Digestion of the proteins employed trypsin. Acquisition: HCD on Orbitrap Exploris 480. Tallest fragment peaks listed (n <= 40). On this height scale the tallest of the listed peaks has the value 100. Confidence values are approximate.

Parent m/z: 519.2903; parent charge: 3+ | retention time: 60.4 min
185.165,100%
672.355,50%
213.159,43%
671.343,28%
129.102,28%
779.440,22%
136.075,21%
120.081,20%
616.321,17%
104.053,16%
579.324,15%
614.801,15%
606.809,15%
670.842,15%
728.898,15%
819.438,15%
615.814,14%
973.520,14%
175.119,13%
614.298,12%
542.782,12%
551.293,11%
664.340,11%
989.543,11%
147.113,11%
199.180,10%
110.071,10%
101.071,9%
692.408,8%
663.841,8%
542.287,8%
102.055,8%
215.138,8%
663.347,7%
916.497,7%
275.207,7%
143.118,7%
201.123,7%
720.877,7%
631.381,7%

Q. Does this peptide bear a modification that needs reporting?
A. No, nothing to report.

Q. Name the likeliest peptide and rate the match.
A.
  VLLEQGHSIYGIAR (99%)

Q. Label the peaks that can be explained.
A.
y1 175.119
y5 579.324
y6 692.408
y7 779.440
y8 916.497
y9 973.520
y10++ 551.293
y11++ 615.814
y12++ 672.355
y13++ 728.898
b2 213.159
y10-H2O++ 542.287
y10-NH3++ 542.782
y11-H2O++ 606.809
y12-H2O++ 663.347
y12-NH3++ 663.841
a2 185.165
internal SI 201.123
imm(Q) 101.071
imm(E) 102.055
imm(H) 110.071
imm(Y) 136.075
y11++ 13C 616.321
y12-NH3++ 13C 664.340

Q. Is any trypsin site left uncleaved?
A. Count: 0.

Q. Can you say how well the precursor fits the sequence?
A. Taking 519.2912 as the calculated m/z, the error equals -1.8 ppm.

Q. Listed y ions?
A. y1, y5, y6, y7, y8, y9, y10, y11, y12 and y13.